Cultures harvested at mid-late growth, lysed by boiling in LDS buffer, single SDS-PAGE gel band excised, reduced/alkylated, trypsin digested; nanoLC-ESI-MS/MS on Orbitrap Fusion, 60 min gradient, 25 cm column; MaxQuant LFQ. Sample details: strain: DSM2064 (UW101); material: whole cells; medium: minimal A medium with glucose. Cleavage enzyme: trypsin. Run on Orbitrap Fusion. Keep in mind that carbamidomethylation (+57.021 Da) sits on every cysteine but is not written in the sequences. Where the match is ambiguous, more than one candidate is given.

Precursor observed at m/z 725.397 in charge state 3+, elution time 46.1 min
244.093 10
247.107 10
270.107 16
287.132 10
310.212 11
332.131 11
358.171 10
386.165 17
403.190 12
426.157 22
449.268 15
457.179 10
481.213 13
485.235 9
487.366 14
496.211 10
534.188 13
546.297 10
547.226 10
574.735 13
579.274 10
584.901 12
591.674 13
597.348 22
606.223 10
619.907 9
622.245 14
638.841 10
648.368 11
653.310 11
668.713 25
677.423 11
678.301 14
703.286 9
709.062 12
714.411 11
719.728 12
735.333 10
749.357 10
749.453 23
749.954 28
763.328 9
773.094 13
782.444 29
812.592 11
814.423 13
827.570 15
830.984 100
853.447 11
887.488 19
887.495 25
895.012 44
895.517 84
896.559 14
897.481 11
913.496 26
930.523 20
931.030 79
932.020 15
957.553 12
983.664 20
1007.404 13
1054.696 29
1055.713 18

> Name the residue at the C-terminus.
K = lysine.

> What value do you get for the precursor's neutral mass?
The value is 2173.169 Da, the product of (m/z − 1.00728) and 3.

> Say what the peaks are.
m/z 244.09: b3
m/z 358.17: a5
m/z 386.17: b5
m/z 487.37: y4
m/z 496.21: b6-H2O
m/z 619.91: y12 2+
m/z 677.42: y13 2+
m/z 719.73: prec-NH3 3+
m/z 749.45: y15 2+
m/z 749.95: y15 2+ iso1
m/z 827.57: y7
m/z 830.98: y16 2+
m/z 895.01: y17 2+
m/z 895.52: y17 2+ iso1
m/z 930.52: y18 2+
m/z 983.66: y9
m/z 1007.40: b11
m/z 1054.70: y10

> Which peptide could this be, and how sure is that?
DGAAAQYGSDAIAGVINIVLKK 99%